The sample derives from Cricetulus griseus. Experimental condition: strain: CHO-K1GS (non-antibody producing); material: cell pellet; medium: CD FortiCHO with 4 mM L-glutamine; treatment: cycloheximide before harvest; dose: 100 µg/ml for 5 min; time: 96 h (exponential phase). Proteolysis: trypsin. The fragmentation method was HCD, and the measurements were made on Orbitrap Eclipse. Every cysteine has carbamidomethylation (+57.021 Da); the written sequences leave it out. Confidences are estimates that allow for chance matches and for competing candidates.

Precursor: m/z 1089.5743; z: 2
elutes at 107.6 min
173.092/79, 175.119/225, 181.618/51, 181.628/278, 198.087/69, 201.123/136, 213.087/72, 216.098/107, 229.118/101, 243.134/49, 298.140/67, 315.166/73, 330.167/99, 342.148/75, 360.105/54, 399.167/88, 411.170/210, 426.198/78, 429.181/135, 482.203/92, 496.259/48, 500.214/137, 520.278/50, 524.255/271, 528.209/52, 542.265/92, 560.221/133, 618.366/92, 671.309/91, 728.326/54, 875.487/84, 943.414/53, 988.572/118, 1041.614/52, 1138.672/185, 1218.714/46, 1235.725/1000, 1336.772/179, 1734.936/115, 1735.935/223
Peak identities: 198.087 [internal SQ-H2O] | 201.123 [a2] | 213.087 [internal PD] | 216.098 [internal SQ] | 229.118 [b2] | 243.134 [internal LT(+27.99)] | 298.140 [b3-H2O] | 315.166 [internal VSQ] | 330.167 [internal EVT] | 399.167 [internal PDW] | 426.198 [b4-H2O] | 500.214 [internal PDWT] | 520.278 [internal PPPEV] | 618.366 [y11^2+] | 943.414 [b8] | 1041.614 [y9] | 1138.672 [y10] | 1235.725 [y11] | 1336.772 [y12] | 1734.936 [y15] | 1735.935 [y15 13C]
Candidates, best first:
1) EVSQPDWTPPPEVTLLLT(+27.99)K | speculative
2) EVSQPDWTPPPEVT(+27.99)LLLTK | speculative
Observed mass: 2177.134 Da